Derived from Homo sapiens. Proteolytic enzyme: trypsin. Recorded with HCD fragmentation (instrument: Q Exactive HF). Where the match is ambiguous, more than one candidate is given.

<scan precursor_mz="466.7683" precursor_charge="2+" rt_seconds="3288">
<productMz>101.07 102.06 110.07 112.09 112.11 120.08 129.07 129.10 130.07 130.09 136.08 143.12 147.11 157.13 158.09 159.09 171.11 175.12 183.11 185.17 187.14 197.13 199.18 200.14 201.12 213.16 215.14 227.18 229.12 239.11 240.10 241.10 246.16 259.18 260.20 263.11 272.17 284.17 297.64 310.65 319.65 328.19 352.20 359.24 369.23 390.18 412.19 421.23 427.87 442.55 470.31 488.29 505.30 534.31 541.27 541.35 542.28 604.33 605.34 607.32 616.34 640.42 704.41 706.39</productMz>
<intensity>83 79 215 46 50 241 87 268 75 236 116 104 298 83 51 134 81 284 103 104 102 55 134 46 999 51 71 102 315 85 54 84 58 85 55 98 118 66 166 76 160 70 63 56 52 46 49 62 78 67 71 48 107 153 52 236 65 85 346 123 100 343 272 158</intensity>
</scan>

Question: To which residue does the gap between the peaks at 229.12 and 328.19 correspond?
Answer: That is a gap of 99.07, so it matches valine (V) (residue mass 99.07).

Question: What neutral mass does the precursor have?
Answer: Using (m/z − 1.00728) × 2, the mass is 931.522 Da.

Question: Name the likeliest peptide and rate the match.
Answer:
1. DIVALM[+15.9949]VR (0.99)

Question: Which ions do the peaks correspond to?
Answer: [(112.09, "immonium R-17"), (158.09, "y1-17"), (175.12, "y1"), (201.12, "a2"), (229.12, "b2"), (328.19, "b3"), (421.23, "y3"), (470.31, "y4-64"), (534.31, "y4"), (605.34, "y5"), (640.42, "y6-64"), (704.41, "y6")]

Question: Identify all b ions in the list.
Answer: b2 and b3.

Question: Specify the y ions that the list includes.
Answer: y1, y3, y4, y5 and y6.

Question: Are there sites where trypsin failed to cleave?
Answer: The peptide contains none.

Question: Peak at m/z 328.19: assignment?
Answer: The peak at m/z 328.19 is b3: the first 3 residues (DIV), charge 1+.